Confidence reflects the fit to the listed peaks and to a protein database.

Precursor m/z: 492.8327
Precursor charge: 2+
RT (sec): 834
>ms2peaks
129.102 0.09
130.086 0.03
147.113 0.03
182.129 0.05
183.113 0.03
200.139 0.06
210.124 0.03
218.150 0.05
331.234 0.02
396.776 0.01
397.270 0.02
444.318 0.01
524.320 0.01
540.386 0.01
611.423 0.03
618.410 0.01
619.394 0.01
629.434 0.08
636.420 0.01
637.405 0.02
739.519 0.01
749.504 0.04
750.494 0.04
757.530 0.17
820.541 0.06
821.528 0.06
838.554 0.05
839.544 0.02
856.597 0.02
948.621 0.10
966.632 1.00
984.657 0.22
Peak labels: 147.11 y_1 +K, 218.15 y_2 +A, 331.23 y_3 +L, 444.32 y_4 +I, 629.43 y_6 +GK, 757.53 y_7 +K, 856.60 y_8 +V, 838.55 b_8, 129.10 y_1-H2O, 130.09 y_1-NH3, 210.12 b_2-H2O, 524.32 b_5-NH3, 636.42 b_6-H2O, 637.41 b_6-NH3, 749.50 b_7-H2O, 750.49 b_7-NH3, 820.54 b_8-H2O, 821.53 b_8-NH3, 200.14 a_2, 984.66 p
Best hit: QVKGKILAK 99%
Modifications: none
Formula: C45H85N13O11
Precursor mass error: +1.7 ppm
Explained intensity: 46%
Bond coverage: 7 of 8
Protein: Large ribosomal subunit protein eL21 (RPL21, P46778)
Location: 79-87
Protein's organism: Homo sapiens

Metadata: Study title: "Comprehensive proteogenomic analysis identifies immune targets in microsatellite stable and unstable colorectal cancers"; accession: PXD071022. Derived from Homo sapiens. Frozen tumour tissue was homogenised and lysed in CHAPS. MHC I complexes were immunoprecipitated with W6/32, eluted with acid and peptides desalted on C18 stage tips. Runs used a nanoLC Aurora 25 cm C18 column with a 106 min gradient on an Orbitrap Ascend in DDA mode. Recorded for this sample: material: primary tumor tissue (colon); clinical group: colorectal adenocarcinoma; extract: HLA class I peptides (W6/32 immunoprecipitation). The spectra come from peptides that were not subjected to protease digestion. Measured on Orbitrap Ascend.